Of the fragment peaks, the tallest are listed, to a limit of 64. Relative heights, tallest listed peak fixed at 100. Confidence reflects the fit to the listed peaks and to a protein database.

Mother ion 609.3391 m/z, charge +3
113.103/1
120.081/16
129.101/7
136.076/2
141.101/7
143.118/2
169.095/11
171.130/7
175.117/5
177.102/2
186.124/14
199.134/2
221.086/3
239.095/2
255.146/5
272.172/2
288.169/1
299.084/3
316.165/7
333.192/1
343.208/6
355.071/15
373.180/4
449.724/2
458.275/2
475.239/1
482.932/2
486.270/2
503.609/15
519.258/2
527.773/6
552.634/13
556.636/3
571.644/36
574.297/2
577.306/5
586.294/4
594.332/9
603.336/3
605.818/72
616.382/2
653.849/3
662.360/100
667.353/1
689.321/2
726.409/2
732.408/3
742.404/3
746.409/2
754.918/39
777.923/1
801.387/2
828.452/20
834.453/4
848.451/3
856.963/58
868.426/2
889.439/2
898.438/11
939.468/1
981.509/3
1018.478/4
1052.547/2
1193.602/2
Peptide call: IGFK[+57.0215]LGVRPSQGGEAPR (75%)
Measured neutral mass: 1824.995 Da
Fragment assignments:
662.360  y13^2
605.818  y12^2
856.963  y16^2
754.918  y14^2
571.644  y16^3
828.452  y15^2
120.081  imm F
552.634  y15^3
898.438  y9
169.095  internal AP
141.101  internal AP-CO
343.208  y3
527.773  y10^2
255.146  y2-NH3
175.117  y1
577.306  y11^2
586.294  y6
848.451  y16-NH3^2
653.849  y13-NH3^2
603.336  parent-H2O^3
742.404  b14^2
746.409  y14-NH3^2
616.382  b5
801.387  y8
272.172  y2
143.118  a2
486.270  b4-NH3
1193.602  y12-NH3
449.724  y9^2
519.258  y10-NH3^2
777.923  b15^2
333.192  internal FK[+57.0215]

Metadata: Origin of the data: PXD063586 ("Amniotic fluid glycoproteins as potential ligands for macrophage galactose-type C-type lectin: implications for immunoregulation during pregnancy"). Source species: Homo sapiens. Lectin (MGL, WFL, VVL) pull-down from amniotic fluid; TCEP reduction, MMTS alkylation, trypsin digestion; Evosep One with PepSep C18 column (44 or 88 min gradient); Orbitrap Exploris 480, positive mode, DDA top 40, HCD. Sample conditions: material: amniotic fluid. The proteins underwent trypsin digestion. The instrument used was Orbitrap Exploris 480.